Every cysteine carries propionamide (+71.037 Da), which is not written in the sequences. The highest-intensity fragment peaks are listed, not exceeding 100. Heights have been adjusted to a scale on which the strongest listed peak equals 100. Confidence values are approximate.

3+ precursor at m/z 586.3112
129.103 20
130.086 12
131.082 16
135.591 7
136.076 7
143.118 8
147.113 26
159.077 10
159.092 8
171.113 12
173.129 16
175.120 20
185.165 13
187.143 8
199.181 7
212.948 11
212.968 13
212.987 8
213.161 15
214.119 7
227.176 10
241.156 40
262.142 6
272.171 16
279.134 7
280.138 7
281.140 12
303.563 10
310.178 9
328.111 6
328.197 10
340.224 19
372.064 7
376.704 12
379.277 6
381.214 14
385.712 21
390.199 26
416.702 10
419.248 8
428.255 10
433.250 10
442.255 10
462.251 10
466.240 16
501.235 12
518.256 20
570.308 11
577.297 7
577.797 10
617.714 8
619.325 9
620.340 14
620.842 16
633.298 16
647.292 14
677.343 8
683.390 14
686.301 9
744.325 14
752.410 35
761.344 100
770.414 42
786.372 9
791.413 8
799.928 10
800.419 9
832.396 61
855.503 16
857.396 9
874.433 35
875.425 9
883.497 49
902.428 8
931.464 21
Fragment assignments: 147.113 is y1, 262.142 is y2, 390.199 is y4, 518.256 is y5, 647.292 is y6, 761.344 is y7, 874.433 is y8, 799.928 is y15(2+), 159.077 is b2, 570.308 is b6, 683.390 is b7, 770.414 is b8, 385.712 is b8(2+), 883.497 is b9, 442.255 is b9(2+), 620.340 is b12(2+), 129.103 is y1-H2O, 130.086 is y1-NH3, 501.235 is y5-NH3, 744.325 is y7-NH3, 857.396 is y8-NH3, 791.413 is y15-NH3(2+), 752.410 is b8-H2O, 376.704 is b8-H2O(2+), 433.250 is b9-H2O(2+), 131.082 is a2, 855.503 is a9, 199.181 is internal LL-CO, 227.176 is internal LL, 620.842 is b12(2+) 13C
Interpretation: SAGRPTISLLNEQGADK
Posterior probability: 0.99
Calculated mass: 1755.9115 Da
Bond coverage: 11 of 16
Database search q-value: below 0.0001
Species: Bos taurus
Stretches of unproven order: S1-A2, G3-T6, G14-A15

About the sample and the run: This sample is of Bos taurus origin. Sample conditions: strain: German Holstein; material: kidney cortex and medulla; medium: total mixed ration, 15% crude protein. Proteolytic enzyme: trypsin. MS instrument: Q Exactive HF.